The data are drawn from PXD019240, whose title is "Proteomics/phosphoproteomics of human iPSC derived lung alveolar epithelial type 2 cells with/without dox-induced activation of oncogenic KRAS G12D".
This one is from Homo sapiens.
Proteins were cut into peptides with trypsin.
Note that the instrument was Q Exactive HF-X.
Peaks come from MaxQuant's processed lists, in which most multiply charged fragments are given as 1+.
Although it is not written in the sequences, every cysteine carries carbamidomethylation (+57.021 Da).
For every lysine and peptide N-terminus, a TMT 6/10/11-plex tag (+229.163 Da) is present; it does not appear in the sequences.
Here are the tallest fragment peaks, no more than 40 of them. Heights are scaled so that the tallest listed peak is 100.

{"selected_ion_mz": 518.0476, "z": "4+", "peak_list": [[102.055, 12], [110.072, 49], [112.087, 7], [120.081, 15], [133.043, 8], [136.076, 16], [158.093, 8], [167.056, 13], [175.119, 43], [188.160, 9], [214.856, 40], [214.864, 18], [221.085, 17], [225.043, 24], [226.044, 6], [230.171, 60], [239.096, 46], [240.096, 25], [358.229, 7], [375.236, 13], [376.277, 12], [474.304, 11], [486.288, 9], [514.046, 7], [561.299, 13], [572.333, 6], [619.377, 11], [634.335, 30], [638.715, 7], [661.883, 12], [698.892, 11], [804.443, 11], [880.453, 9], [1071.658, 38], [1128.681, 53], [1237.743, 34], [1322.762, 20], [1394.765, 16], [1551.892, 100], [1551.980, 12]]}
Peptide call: QQIKDGHGICVISR
Confidence: firm, 99%
Molecular formula: C83[13C]8H155N25[15N]2O25S
Matched intensity: 44%
Bonds covered: 10 of 13
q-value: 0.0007
Protein's organism: Homo sapiens
Neutral mass: 2068.161 Da
Order taken from the database: I3-D5, I12-S13
Peaks accounted for: H immonium (110.07), R-NH3 immonium (112.09), C(cam) immonium (133.04), y1-NH3 (158.09), y1 (175.12), cleaved tag (230.17), b1 (358.23), y3 (375.24), y4 (474.30), b2 (486.29), y5 (634.34), b8^2+ (661.88), y7 (804.44), b5 (1071.66), b6 (1128.68), b8 (1322.76)